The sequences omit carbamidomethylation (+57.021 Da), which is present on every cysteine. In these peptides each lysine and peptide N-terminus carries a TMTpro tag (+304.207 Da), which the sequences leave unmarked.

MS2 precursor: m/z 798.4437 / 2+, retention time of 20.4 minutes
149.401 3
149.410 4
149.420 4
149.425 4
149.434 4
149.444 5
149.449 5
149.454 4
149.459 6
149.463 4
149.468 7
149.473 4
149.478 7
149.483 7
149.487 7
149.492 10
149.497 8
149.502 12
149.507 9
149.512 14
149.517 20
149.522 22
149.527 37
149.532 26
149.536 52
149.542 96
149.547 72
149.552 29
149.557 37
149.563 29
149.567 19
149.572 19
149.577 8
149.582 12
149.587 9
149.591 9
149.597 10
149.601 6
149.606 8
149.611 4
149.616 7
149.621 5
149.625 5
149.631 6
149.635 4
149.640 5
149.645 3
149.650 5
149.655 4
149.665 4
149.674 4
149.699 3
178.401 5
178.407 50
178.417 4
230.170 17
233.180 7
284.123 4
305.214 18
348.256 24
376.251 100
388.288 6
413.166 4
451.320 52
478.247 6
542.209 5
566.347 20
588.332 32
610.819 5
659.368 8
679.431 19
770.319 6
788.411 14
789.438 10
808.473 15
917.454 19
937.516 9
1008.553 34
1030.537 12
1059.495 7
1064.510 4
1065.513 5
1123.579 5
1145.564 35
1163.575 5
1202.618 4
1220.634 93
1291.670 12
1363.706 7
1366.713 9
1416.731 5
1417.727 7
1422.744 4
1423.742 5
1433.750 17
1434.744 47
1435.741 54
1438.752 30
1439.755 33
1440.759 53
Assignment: APDAEELDK (confidence 99%)
Chemical formula: C57[13C]14H116N12[15N]4O24
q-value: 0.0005
Protein's organism: Homo sapiens
Precursor neutral mass: 1594.873 Da
Order taken from the database: none
Peaks accounted for: 284.123 [PDA internal] | 305.214 [tag ion] | 348.256 [a1] | 376.251 [b1] | 413.166 [PDAE internal] | 451.320 [y1] | 542.209 [PDAEE internal] | 566.347 [y2] | 588.332 [b3] | 610.819 [y8++] | 659.368 [b4] | 679.431 [y3] | 788.411 [b5] | 789.438 [p-H2O++] | 808.473 [y4] | 917.454 [b6] | 937.516 [y5] | 1008.553 [y6] | 1030.537 [b7] | 1123.579 [y7] | 1145.564 [b8] | 1202.618 [y8-H2O] | 1220.634 [y8]

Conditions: The sample under study is from Homo sapiens. Digestion of the proteins employed trypsin. Acquired on Orbitrap Fusion Lumos with HCD.